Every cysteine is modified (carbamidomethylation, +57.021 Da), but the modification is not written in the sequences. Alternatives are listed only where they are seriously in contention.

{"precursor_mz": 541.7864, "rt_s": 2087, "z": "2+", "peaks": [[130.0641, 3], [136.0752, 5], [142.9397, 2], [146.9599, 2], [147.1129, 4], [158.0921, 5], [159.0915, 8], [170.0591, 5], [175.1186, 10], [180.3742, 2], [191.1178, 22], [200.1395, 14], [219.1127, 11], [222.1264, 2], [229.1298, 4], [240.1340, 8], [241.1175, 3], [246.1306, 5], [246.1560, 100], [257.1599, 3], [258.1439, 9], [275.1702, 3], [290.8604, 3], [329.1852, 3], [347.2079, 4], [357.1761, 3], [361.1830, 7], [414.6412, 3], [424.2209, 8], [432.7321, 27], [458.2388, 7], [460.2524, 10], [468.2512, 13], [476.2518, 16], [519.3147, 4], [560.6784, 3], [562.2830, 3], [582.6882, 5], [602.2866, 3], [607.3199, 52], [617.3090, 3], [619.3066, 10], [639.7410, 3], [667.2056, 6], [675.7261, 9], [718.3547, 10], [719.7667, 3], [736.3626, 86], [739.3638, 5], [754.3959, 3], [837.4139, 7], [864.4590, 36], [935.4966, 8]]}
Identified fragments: y1-NH3 158.0921; y1 175.1186; a2 191.1178; internal-AK 200.1395; b2 219.1127; y2-NH3 229.1298; internal-KE-H2O 240.1340; y2 246.1560; internal-KE 258.1439; b3 347.2079; y3 361.1830; y7-NH3++ 424.2209; y7++ 432.7321; b4-H2O 458.2388; y4 460.2524; y8++ 468.2512; b4 476.2518; y5 607.3199; y6-H2O 718.3547; y6 736.3626; b7 837.4139; y7 864.4590; y8 935.4966
Hits:
#1 FAKEFVDAR (near certain)
Mods: none | Formula: C50H75N13O14 | Calculated mass: 1081.5556 Da | Explained intensity: 80% | Backbone bonds with an ion: 8 of 8 | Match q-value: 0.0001 | Order taken from the database: none

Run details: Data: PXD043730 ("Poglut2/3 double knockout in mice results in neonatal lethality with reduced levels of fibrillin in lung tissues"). Source species: Mus musculus. Enzymatic digestion was performed using trypsin. Acquired on Q Exactive with HCD.